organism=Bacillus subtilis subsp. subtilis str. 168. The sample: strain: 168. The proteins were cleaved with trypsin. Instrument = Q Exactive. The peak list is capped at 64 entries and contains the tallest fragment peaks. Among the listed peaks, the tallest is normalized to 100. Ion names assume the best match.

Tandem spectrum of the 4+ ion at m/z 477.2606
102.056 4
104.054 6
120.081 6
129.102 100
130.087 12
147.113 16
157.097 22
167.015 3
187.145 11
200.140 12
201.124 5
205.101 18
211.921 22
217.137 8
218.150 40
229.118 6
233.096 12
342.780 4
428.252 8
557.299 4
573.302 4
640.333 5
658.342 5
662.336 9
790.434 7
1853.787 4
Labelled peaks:
147.113,y1
218.150,y2
662.336,y6
790.434,y7
200.140,b2
428.252,b4
557.299,b5
658.342,b6
129.102,y1-H2O
130.087,y1-NH3
201.124,y2-NH3
640.333,b6-H2O
102.056,immonium E
104.054,immonium M
Candidate sequences:
  AKLDETLTMLKDLTDAK (prob. 99%)
Molecular formula: C82H144N20O29S
Precursor error: +0.2 ppm
Explained intensity: 66%
Bonds covered: 8 of 16
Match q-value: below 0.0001